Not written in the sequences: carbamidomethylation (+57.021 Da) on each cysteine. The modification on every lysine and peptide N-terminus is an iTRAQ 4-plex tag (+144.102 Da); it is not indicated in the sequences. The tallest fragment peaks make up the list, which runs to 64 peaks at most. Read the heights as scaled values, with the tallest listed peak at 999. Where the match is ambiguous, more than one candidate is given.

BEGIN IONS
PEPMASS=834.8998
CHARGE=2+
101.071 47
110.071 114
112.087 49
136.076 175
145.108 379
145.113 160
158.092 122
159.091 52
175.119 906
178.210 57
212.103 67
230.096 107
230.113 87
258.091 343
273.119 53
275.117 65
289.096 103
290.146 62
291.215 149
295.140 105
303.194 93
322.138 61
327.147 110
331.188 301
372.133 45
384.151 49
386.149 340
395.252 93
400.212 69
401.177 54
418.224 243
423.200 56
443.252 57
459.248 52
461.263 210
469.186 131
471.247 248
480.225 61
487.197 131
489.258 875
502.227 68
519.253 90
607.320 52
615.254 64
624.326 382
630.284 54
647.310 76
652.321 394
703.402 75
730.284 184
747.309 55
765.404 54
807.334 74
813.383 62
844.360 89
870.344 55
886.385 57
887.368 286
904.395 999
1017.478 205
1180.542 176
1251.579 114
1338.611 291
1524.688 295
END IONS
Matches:
1) WSAYIPCQTQDR (confidence 99%)
Calculated mass: 1667.7848 Da | Error: +0.2 ppm | Matched intensity: 80% | Bond coverage: 10 of 11 | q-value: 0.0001 | Source protein: Dipeptidase 3 (Dpep3, Q9DA79) | Organism: Mus musculus | Precursor neutral mass: 1667.785 Da | Termini: one end was not made by the enzyme
Fragment ions: 175.12 y1, 290.15 y2, 519.25 y4, 647.31 y5, 807.33 y6, 904.40 y7, 1017.48 y8, 1180.54 y9, 1338.61 y11, 331.19 b1, 418.22 b2, 489.26 b3, 652.32 b4, 765.40 b5, 158.09 y1-NH3, 273.12 y2-NH3, 401.18 y3-NH3, 502.23 y4-NH3, 630.28 y5-NH3, 886.39 y7-H2O, 887.37 y7-NH3, 400.21 b2-H2O, 471.25 b3-H2O, 303.19 a1, 461.26 a3, 624.33 a4, 212.10 int. QT-H2O, 230.10 int. PC-CO, 230.11 int. QT, 258.09 int. PC, 289.10 int. CQ, 322.14 int. SAY, 386.15 int. PCQ, 487.20 int. PCQT, 615.25 int. PCQTQ, 730.28 int. PCQTQD, 101.07 immonium Q, 112.09 immonium R-NH3, 136.08 immonium Y, 159.09 immonium W, 145.11 whole tag

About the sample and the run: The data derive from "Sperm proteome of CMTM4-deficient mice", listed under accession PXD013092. Origin (species): Mus musculus. Cleaved with trypsin. What were the spectra measured on? Q Exactive.